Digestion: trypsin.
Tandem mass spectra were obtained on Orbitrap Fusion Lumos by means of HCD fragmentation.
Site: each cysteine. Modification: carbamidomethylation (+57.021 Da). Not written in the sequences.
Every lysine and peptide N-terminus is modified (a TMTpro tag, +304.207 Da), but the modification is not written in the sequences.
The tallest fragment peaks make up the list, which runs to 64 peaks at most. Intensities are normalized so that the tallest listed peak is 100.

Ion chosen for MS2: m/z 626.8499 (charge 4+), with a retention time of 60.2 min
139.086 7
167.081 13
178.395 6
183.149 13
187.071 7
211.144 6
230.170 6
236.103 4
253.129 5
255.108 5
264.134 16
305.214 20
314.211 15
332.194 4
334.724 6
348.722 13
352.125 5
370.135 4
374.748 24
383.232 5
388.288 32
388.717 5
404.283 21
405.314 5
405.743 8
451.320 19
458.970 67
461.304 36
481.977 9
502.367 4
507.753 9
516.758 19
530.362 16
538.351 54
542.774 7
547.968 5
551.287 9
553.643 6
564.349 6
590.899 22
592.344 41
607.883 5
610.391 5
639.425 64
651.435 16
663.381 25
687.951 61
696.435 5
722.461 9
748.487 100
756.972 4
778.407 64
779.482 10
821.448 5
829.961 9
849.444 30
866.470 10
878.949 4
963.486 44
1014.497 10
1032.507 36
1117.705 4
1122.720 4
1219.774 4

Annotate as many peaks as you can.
[(451.320, "y1"), (538.351, "y2"), (651.435, "y3"), (748.487, "y4"), (374.748, "y4^2+"), (590.899, "y5^2+"), (639.425, "y6^2+"), (687.951, "y7^2+"), (458.970, "y7^3+"), (404.283, "b1"), (461.304, "b2"), (592.344, "b3"), (663.381, "b4"), (778.407, "b5"), (849.444, "b6"), (963.486, "b7"), (878.949, "b11^2+"), (722.461, "y8-98^2+"), (779.482, "y9-98^2+"), (1032.507, "b8-98"), (829.961, "b11-98^2+"), (564.349, "a3"), (821.448, "a6"), (183.149, "internal PL-28"), (187.071, "internal AD"), (211.144, "internal PL"), (502.367, "internal PK-28"), (530.362, "internal PK"), (305.214, "intact tag")]

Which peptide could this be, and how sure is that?
VGMADANS(ph)PPKPLSK (very high)

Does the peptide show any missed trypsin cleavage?
Missed cleavages: none.

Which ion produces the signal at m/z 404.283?
m/z 404.283 is due to b1, that is, the first residue (V), charge 1+.

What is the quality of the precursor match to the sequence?
The error is +0.5 ppm relative to the theoretical m/z of 626.8496.